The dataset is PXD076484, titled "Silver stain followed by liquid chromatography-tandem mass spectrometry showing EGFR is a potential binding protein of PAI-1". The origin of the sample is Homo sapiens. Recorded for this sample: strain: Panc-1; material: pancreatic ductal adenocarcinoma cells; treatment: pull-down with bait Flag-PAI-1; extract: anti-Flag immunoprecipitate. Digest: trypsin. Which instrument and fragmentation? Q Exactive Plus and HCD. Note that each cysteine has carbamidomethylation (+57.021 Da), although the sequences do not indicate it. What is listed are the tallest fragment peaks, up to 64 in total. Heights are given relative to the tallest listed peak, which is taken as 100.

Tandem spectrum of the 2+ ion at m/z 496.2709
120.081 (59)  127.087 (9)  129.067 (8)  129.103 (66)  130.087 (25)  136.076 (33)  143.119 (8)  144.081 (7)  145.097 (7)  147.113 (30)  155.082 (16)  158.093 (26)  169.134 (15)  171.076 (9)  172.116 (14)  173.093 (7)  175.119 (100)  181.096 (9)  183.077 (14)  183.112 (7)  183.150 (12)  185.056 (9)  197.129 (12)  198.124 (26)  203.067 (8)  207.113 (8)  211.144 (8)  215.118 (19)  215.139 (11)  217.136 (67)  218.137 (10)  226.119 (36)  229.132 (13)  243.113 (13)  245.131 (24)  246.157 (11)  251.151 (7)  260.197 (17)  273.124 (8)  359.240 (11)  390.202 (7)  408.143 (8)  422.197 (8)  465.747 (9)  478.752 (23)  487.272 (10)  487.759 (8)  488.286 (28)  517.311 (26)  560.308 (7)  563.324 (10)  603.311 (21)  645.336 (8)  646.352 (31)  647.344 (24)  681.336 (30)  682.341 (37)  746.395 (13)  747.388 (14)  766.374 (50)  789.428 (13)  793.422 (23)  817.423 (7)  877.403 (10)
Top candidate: (+42.01)-RFEGLTAR
Probability: 80%
Measured neutral mass: 990.527 Da
Ions assigned: 120.081 is F immonium | 158.093 is y1-NH3+ | 175.119 is y1+ | 229.132 is y2-NH3+ | 246.157 is y2+ | 487.759 is parent-NH3++ | 517.311 is y5+ | 645.336 is b5+ | 646.352 is y6+ | 789.428 is a7+ | 793.422 is y7+ | 817.423 is b7+